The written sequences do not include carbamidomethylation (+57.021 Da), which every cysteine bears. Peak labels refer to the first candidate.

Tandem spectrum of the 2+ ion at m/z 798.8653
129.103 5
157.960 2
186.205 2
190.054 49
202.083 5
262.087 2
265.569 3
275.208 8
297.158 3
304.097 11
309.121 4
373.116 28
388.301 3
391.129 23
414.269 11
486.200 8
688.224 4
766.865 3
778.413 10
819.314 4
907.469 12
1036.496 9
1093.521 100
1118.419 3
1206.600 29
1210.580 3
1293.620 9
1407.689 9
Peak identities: y2 (275.208), y6 (778.413), y7 (907.469), y8 (1036.496), y9 (1093.521), y10 (1206.600), y11 (1293.620), y12 (1407.689), b1 (190.054), b2 (304.097), b3 (391.129), b7 (819.314), y1-H2O (129.103), b3-H2O (373.116), b4-H2O (486.200), precursor-CH4SO²⁺ (766.865), internal NS (202.083), internal CT (262.087)
Top candidate: (ac)-M(ox)NSIGEECTELKK
Est. probability: 0.99
Modifications: acetylation on the N-terminus and oxidation on M1; Molecular formula: C64H109N17O26S2; Theoretical neutral mass: 1595.7171 Da; Error: -0.7 ppm; Backbone bonds with an ion: 8 of 12; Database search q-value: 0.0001; Measured neutral mass: 1595.716 Da; Order not shown by the fragments: C8-L11

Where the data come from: Organisms in this study: Spodoptera frugiperda and Trichoplusia ni. Sample details: strain: High Five; material: cells; extract: tryptic peptides, high pH reversed-phase prefractionated; method: MaxQuant Andromeda peak list, HCD FTMS. Proteolytic enzyme: trypsin. The peak lists were processed by MaxQuant, which moves fragments of known charge to their 1+ m/z.